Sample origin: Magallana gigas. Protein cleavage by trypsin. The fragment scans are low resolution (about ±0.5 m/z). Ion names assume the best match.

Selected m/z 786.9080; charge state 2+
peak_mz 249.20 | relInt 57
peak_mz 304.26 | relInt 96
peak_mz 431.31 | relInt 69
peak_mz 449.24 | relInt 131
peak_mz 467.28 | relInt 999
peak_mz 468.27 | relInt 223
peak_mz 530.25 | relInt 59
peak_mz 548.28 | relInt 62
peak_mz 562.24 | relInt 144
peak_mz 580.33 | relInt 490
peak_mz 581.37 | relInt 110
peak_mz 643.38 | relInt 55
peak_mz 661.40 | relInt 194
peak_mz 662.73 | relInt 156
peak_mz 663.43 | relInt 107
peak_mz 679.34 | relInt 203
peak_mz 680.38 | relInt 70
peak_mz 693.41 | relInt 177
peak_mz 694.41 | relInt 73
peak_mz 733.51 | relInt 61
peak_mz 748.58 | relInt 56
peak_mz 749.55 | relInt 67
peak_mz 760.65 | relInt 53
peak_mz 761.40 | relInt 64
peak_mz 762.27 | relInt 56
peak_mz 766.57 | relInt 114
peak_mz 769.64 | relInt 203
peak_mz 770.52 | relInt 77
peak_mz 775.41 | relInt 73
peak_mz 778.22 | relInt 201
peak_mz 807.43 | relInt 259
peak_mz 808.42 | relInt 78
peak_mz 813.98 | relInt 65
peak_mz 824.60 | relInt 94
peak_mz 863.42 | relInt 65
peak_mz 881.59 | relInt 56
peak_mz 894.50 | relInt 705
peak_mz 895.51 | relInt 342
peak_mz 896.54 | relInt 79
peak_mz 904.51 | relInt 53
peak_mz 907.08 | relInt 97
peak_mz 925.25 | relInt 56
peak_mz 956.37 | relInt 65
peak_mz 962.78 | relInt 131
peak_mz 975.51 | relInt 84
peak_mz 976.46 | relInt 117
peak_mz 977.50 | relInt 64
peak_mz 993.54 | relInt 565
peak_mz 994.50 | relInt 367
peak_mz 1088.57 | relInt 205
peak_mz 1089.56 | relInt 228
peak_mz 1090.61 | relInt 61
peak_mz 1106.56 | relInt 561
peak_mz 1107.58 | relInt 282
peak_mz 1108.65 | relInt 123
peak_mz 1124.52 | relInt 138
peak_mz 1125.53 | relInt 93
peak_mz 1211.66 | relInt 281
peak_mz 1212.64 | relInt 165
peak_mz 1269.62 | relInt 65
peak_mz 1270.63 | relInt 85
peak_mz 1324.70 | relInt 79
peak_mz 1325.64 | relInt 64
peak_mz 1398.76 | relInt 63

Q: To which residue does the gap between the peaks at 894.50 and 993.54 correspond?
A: The gap amounts to 99.04; the matching residue is valine (V) at residue mass 99.07.

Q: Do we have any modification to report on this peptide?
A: No modifications to list.

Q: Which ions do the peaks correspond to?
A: y2 +ER = 304.26; y3 +Y = 467.28; y5 +LL = 693.41; y6 +N = 807.43; y7 +S = 894.50; y8 +V = 993.54; y9 +M = 1124.52; y10 +S = 1211.66; y11 +L = 1324.70; y11++ = 662.73; b2 +TF = 249.20; b4 +LS = 449.24; b6 +MV = 679.34; b10 = 1106.56; b11 +Y = 1269.62; b12 +E = 1398.76; b4-H2O = 431.31; b5-H2O = 562.24; b6-H2O = 661.40; b8-NH3 = 863.42; b9-NH3 = 976.46; b10-H2O = 1088.57; b10-NH3 = 1089.56; y4 or b5 = 580.33; b9-H2O or y8-H2O = 975.51; precursor-H2O++ = 778.22; y3 isotope = 468.27; b6 isotope = 680.38; y5 isotope = 694.41; y6 isotope = 808.42; y7 isotope = 895.51; b9-NH3 isotope = 977.50; y8 isotope = 994.50; b10-NH3 isotope = 1090.61; y9 isotope = 1125.53; y10 isotope = 1212.64; y11 isotope = 1325.64

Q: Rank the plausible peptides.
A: TFLSMVSNLLYER
Estimated probability: 0.99

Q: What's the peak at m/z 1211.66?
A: m/z 1211.66 is y10: the last 10 residues (SMVSNLLYER), charge 1+.

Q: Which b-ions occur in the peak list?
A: b2, b4, b6, b10, b11 and b12.